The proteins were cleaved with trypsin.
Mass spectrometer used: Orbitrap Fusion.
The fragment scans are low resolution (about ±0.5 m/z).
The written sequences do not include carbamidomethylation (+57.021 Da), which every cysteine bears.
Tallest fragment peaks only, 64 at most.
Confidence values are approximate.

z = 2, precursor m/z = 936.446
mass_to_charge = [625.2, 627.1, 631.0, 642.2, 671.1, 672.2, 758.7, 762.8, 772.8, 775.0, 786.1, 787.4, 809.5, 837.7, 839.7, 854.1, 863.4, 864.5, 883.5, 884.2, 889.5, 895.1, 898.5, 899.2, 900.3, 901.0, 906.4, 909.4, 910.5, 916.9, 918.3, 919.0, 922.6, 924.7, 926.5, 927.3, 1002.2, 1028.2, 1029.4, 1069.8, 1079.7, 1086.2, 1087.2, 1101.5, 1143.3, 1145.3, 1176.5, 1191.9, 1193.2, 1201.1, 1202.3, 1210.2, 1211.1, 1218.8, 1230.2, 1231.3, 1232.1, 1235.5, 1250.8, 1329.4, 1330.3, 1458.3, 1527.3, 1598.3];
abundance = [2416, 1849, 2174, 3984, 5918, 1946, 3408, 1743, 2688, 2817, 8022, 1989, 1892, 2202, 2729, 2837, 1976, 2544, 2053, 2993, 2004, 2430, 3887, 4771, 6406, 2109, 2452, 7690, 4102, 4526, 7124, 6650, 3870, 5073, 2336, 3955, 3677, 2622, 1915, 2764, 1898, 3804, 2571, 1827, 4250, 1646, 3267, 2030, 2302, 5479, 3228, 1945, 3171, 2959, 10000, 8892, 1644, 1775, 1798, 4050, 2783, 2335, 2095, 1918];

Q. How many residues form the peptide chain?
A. It contains 17 residues.

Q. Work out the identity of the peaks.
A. 671.1 is y_6+ | 786.1 is y_7+ +D | 899.2 is y_8+ +I | 1028.2 is y_9+ +E | 1143.3 is y_10+ +D | 1230.2 is y_11+ +S | 1329.4 is y_12+ +V | 1458.3 is y_13+ +E | 642.2 is b_6+ | 1086.2 is b_10+ | 1201.1 is b_11+ +D | 625.2 is b_6-NH3+ | 927.3 is precursor-H2O++ | 672.2 is y_6+ iso1 | 1029.4 is y_9+ iso1 | 1087.2 is b_10+ iso1 | 1202.3 is b_11+ iso1 | 1231.3 is y_11+ iso1 | 1330.3 is y_12+ iso1

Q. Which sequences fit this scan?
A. VNEAEVSDEIDPVEAQK
Match confidence: 99%

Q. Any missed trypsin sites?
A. None were missed.